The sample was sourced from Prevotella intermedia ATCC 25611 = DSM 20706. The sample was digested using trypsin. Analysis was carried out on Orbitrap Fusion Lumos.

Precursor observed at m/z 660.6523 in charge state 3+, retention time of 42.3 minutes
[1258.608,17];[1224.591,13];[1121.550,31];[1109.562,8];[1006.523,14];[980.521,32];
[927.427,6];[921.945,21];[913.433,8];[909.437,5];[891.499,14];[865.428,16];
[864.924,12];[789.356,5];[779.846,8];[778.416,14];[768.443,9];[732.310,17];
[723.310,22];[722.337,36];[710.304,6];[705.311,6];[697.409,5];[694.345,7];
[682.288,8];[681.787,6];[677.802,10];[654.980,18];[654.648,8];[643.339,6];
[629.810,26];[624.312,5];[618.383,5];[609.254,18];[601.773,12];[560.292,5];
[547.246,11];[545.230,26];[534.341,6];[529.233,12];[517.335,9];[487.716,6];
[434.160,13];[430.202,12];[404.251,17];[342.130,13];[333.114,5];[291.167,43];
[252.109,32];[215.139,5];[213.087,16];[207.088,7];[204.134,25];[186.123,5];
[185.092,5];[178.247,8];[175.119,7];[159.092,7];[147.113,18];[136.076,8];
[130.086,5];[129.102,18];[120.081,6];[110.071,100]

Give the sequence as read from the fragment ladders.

The precursor has m/z 660.6523 and charge 3+, which gives a neutral mass of 1978.935 Da.

Take water plus a proton (19.018) as the start and read the y series from the C-terminus:
y1 147.113: +128.095 = K
y2 204.134: +57.021 = G
y3 291.167: +87.033 = S
y4 404.251: +113.084 = L/I
y5 517.335: +113.084 = L/I
y6 618.383: +101.048 = T
y7 778.416: +160.033 = C(+57.02)
y8 891.499: +113.083 = L/I
y9 1006.523: +115.024 = D
y10 1121.550: +115.027 = D
y11 1258.608: +137.058 = H
The whole peptide (MH+) lies 721.33 above the last y ion, matching a stretch of undetermined residues

b series, read from the N-terminus, beginning at a proton (1.007):
b2 252.109: +251.102 = maybe H + N; order not shown
b ion 609.254: +357.145 = a stretch of undetermined residues
b ion 722.337: +113.083 = L/I

Combined: [251.102 Da][357.145 Da]LHDDLC(cam)TLLSGK. These steps give only the mass of each gap. Read L as L or I.

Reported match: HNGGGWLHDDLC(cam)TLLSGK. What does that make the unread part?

- HN: calculated 251.102, observed 251.102
- GGGW: calculated 357.144, observed 357.145
The peptide's calculated mass is 1978.932 Da.

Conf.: very high, 99%
Annotated peaks: 110.071 imm(H), 129.102 y(1)-H2O, 130.086 y(1)-NH3, 147.113 y(1), 159.092 imm(W), 186.123 y(2)-H2O, 204.134 y(2), 215.139 int TL, 252.109 b(2), 291.167 y(3), 404.251 y(4), 430.202 b(8)^2+, 487.716 b(9)^2+, 517.335 y(5), 545.230 b(10)^2+, 601.773 b(11)^2+, 609.254 b(6), 618.383 y(6), 629.810 y(11)^2+, 654.648 precursor-H2O^3+, 654.980 precursor-NH3^3+, 681.787 b(12)^2+, 682.288 b(12)^2+ isotope, 694.345 a(7), 705.311 b(7)-NH3, 722.337 b(7), 723.310 b(13)-H2O^2+, 732.310 b(13)^2+, 778.416 y(7), 779.846 b(14)-H2O^2+, 864.924 y(16)^2+, 865.428 y(16)^2+ isotope, 891.499 y(8), 913.433 y(17)-NH3^2+, 921.945 y(17)^2+, 1006.523 y(9), 1121.550 y(10), 1258.608 y(11)